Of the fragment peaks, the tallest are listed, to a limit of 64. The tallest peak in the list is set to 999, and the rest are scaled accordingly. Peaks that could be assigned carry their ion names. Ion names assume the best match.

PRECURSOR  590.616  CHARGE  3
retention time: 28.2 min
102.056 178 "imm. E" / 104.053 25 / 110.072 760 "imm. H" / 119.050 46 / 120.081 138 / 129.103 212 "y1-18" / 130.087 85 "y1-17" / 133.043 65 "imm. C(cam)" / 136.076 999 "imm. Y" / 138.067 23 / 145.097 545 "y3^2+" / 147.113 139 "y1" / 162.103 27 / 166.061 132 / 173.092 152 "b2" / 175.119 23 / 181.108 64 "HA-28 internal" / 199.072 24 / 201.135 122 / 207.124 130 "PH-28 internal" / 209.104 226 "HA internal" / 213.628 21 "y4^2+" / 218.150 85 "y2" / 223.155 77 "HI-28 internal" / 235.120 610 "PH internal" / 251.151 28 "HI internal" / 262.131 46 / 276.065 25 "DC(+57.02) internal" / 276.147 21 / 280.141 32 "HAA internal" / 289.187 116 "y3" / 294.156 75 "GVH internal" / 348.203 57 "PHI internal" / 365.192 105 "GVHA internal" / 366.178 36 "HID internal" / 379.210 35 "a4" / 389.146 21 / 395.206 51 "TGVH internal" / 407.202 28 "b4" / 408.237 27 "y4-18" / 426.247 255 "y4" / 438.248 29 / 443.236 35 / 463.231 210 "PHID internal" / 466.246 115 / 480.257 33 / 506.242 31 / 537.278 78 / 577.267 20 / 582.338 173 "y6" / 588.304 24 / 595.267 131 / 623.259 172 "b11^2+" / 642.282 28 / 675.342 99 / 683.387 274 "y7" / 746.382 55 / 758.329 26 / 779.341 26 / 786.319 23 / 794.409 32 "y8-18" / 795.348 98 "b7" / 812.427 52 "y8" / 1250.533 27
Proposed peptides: {"TAPHIDC(+57.02)YETGVHAAK": "very high"}
Modifications: carbamidomethylation on C7 | Cleavages seen: 11 of 15 | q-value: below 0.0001 | Neutral mass: 1768.826 Da | Residues the ladder does not order: T1-A2, P3-H4, I5-C7

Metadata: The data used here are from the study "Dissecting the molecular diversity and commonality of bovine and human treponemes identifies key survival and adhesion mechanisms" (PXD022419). The sample: material: cell pellet. Enzymatic digestion was performed using trypsin. Acquisition instrument: Q Exactive.